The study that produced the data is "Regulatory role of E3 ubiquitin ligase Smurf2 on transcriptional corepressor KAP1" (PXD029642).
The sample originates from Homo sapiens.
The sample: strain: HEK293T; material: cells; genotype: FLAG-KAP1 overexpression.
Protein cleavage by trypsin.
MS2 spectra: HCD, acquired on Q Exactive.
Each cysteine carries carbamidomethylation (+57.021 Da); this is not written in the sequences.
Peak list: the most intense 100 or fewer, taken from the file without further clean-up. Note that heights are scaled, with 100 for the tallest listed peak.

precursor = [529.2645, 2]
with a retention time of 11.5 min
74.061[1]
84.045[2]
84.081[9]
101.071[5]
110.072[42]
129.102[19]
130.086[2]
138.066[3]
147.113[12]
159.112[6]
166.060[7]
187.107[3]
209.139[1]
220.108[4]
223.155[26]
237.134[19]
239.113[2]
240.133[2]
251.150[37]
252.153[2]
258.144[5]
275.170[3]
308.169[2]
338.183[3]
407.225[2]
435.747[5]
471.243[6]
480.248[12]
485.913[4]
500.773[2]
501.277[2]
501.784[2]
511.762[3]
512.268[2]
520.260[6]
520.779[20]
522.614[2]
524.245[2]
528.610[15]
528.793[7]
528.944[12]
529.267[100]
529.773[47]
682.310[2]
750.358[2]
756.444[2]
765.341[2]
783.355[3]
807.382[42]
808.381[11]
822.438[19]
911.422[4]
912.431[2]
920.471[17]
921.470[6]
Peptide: HLGSEASTQK
Confidence: 0.99
Other candidates: none found
Modifications: none | Chemical formula: C43H72N14O17 | Precursor mass error: -5.2 ppm | Share of listed intensity explained: 71% | Bond coverage: 7 of 9 | From protein: Zinc finger protein 90 homolog (ZFP90, Q8TF47) | Residues: 137-146 | Taxon: Homo sapiens | Order not fixed by the main ion series: S4-E5, A6-S7
Fragment ions: 74.06 = T immonium | 84.05 = E-H2O immonium | 84.08 = K-NH3 immonium | 101.07 = Q immonium | 110.07 = H immonium | 129.10 = y1-H2O | 130.09 = y1-NH3 | 147.11 = y1 | 223.16 = a2 | 251.15 = b2 | 252.15 = b2 M+1 | 258.14 = y2-NH3 | 275.17 = y2 | 308.17 = b3 | 520.26 = precursor-H2O 2+ | 524.25 = b5 | 529.27 = precursor 2+ | 529.77 = precursor 2+ M+1 | 682.31 = b7 | 750.36 = y7 | 765.34 = b8-H2O | 783.36 = b8 | 807.38 = y8 | 808.38 = y8 M+1 | 911.42 = b9 | 912.43 = b9 M+1 | 920.47 = y9 | 921.47 = y9 M+1